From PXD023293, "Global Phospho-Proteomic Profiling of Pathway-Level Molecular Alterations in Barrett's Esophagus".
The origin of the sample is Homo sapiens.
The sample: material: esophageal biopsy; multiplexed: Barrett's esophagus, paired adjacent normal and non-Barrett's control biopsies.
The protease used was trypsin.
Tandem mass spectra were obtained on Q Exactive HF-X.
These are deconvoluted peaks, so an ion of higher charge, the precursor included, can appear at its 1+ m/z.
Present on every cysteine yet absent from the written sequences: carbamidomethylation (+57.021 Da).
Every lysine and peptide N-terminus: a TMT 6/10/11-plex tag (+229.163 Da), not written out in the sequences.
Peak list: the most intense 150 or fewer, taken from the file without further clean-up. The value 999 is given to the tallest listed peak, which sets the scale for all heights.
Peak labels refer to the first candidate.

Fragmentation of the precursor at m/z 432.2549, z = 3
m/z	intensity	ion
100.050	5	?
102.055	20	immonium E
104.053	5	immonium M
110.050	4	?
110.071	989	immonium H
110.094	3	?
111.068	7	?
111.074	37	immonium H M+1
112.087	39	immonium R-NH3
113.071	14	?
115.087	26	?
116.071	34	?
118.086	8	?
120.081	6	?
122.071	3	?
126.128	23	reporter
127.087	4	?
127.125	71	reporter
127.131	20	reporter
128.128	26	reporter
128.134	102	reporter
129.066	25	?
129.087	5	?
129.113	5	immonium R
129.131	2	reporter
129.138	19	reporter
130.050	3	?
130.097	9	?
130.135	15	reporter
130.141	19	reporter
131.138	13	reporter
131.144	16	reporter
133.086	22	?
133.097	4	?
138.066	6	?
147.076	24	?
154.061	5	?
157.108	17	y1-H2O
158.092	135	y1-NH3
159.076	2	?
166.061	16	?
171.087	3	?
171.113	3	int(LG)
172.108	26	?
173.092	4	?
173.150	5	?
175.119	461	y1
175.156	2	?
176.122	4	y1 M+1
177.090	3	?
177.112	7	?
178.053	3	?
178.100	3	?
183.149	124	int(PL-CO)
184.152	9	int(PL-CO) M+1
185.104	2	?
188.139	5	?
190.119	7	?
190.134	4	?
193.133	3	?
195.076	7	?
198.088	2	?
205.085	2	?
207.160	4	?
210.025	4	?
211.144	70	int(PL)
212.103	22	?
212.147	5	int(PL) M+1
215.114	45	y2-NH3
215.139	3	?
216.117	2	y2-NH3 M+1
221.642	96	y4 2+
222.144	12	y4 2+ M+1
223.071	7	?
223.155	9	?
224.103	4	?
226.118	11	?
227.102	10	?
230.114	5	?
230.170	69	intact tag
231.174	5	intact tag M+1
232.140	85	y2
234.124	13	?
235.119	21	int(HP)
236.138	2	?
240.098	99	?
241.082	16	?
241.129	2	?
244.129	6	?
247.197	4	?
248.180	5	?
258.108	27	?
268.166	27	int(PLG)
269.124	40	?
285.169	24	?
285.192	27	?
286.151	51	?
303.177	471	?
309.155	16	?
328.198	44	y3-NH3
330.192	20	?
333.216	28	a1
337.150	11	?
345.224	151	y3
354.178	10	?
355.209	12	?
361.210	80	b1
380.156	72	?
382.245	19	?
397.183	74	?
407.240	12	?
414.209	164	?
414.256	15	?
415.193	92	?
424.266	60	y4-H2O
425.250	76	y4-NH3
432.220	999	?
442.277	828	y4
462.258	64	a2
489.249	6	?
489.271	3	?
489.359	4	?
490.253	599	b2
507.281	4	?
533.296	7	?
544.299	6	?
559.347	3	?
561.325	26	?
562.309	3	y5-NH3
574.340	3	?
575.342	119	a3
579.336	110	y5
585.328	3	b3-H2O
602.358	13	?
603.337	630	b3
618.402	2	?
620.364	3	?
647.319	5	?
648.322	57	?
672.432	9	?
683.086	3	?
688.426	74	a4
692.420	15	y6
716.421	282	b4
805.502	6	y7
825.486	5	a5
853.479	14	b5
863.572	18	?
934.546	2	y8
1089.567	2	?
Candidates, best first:
1. MELLHPLGR (99%)
Mods: only the fixed ones
Formula: C55[13C]4H100N15[15N]O14S
Theoretical neutral mass: 1293.7430 Da
Share of listed intensity explained: 67%
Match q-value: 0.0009
Protein match: Methylmalonyl-CoA epimerase, mitochondrial (MCEE, Q96PE7)
Protein positions: 96-104
Species: Homo sapiens
Neutral mass: 1293.743 Da